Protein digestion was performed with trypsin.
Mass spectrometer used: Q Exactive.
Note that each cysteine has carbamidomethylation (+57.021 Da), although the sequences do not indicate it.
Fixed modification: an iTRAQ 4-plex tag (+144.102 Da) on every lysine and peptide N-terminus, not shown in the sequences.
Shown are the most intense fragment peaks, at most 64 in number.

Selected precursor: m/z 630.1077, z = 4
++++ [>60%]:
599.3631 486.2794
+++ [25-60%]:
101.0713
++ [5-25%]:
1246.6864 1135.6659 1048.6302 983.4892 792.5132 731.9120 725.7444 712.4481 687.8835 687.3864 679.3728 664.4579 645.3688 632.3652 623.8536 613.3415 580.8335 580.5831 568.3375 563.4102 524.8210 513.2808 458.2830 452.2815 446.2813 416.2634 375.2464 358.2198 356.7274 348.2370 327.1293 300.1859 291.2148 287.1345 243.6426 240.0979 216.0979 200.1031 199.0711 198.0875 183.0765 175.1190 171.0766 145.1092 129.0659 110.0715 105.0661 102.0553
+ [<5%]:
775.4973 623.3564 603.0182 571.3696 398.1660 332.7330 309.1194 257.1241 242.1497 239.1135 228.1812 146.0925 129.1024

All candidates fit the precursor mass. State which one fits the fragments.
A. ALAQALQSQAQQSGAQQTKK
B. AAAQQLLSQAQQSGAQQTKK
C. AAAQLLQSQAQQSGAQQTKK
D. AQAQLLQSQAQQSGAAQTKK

The answer is AAAQLLQSQAQQSGAQQTKK, option C. Matched b and y ions by option: 13 for A, 13 for B, 15 for C and 5 for D.

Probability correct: 99%
Marked peaks:
  101.0713 imm(Q)
  129.0659 GA internal
  145.1092 intact tag
  198.0875 QS-H2O internal
  200.1031 AQ internal
  216.0979 QS internal
  242.1497 QL internal
  257.1241 QQ internal
  287.1345 SQA internal
  291.2148 y1
  332.7330 y3++
  358.2198 b3
  452.2815 y5-NH3++
  458.2830 a4
  486.2794 b4
  524.8210 y7++
  563.4102 y2
  568.3375 y8++
  571.3696 a5
  599.3631 b5
  623.3564 y9-H2O++
  623.8536 y9-NH3++
  632.3652 y9++
  664.4579 y3
  687.3864 y10-H2O++
  687.8835 y10-NH3++
  712.4481 b6
  731.9120 y11++
  775.4973 y4-NH3
  792.5132 y4
  1048.6302 y7
  1135.6659 y8
  1246.6864 y9-NH3